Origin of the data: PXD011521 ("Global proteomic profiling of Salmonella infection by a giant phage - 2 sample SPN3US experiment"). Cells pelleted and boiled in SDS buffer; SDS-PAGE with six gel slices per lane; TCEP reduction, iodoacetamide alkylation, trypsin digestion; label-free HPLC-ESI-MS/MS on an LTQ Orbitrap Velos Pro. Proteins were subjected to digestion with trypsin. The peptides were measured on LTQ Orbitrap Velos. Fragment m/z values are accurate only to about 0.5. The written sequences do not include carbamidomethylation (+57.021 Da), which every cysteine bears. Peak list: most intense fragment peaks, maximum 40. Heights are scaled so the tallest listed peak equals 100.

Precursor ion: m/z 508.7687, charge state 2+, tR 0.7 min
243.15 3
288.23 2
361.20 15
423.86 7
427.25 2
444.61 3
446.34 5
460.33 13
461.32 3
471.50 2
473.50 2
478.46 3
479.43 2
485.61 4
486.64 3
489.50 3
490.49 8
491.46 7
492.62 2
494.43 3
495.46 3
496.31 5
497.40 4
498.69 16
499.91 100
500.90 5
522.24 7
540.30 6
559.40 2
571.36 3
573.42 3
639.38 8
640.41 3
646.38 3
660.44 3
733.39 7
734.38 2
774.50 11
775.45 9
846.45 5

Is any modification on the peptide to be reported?
No, none to report.

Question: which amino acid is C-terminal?
It is arginine (R).

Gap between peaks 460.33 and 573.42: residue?
The match is leucine or isoleucine (L/I): gap 113.09, residue mass 113.08.

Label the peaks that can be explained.
361.20 is y3; 460.33 is y4; 573.42 is y5; 660.44 is y6; 427.25 is b4-NH3; 540.30 is b5-NH3; 639.38 is b6-NH3; 499.91 is precursor-H2O++; 461.32 is y4 iso1; 640.41 is b6-NH3 iso1

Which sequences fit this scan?
QLDSIVGER
Assignment confidence: very likely, 90%
Other contenders: VALSENDLR (long shot, 5%)

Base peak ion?
Assignment for m/z 499.91: precursor-H2O++, i.e. the whole peptide after loss of water.

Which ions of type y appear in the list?
y3, y4, y5 and y6.

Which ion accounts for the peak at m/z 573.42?
The annotation at m/z 573.42 is y5, which stands for the last 5 residues (IVGER), charge 1+.